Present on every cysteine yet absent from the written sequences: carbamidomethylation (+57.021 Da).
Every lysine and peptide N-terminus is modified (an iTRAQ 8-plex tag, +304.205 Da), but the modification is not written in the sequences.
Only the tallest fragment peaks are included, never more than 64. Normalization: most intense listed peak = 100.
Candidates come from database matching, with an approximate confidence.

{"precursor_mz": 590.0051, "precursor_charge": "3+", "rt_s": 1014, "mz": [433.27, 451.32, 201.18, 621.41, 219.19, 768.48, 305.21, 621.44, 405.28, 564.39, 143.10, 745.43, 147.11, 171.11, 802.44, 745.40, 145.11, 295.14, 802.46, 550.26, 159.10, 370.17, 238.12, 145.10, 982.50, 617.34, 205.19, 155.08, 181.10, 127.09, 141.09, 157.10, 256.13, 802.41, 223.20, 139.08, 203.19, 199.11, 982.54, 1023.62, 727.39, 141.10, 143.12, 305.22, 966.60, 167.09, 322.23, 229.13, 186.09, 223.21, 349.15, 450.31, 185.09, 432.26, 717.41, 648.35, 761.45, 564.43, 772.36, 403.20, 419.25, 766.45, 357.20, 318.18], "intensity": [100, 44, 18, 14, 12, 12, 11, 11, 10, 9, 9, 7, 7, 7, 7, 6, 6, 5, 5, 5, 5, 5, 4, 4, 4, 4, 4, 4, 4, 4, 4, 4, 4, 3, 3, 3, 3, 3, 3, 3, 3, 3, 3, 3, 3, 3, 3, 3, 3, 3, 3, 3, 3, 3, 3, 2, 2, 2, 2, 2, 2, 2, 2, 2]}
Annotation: 451.32 -> y1, 564.39 -> y2, 621.41 -> y3, 768.48 -> y4, 966.60 -> y6, 1023.62 -> y7, 433.27 -> b1, 617.34 -> b3, 745.40 -> b4, 802.44 -> b5, 727.39 -> b4-18, 982.54 -> b7-18, 405.28 -> a1, 717.41 -> a4, 199.11 -> int PT, 370.17 -> int PSQG, 305.21 -> intact tag
Peptide: QPSQGPTFGIK [0.99]
Chemical formula: C66[13C]14H130N20[15N]2O22 | Calculated mass: 1767.0140 Da | Intensity explained: 54% | Bond coverage: 8 of 10 | Neutral mass: 1766.993 Da

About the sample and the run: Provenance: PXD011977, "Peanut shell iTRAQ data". The sample derives from Arachis hypogaea. Conditions of this sample: run type: fraction series; material: shell; extract: high-pH reversed-phase peptide fraction; itraq channels: mixed treatment conditions. Digestion was done with trypsin. Instrument | TripleTOF 5600.